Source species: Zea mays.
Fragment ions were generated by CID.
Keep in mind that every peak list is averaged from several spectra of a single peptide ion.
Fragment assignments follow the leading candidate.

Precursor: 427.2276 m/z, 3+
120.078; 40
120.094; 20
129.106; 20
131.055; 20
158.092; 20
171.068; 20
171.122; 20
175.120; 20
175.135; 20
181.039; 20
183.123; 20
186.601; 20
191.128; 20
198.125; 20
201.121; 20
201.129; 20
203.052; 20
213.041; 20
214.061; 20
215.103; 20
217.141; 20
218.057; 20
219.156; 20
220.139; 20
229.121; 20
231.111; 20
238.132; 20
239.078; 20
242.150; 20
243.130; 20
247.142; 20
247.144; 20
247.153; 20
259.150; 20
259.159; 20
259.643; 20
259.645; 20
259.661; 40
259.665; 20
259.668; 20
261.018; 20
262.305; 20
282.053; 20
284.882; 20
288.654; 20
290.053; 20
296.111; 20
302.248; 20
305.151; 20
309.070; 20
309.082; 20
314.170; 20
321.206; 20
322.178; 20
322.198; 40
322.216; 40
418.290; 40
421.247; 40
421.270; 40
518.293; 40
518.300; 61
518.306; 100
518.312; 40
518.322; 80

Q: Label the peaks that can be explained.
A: 175.120 (y1), 322.178 (y2), 421.247 (y3), 518.306 (y4), 259.661 (y4++), 247.144 (b2), 158.092 (y1-NH3), 305.151 (y2-NH3), 219.156 (a2), 314.170 (int. LEA), 120.078 (immonium F)

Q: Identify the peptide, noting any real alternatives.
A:
* FVDLEASPVFR (confidence 0.99)

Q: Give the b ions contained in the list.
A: b2.

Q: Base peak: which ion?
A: Ion y4 is the peak at m/z 518.306: the last 4 residues (PVFR), charge 1+.

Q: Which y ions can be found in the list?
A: y1, y2, y3 and y4.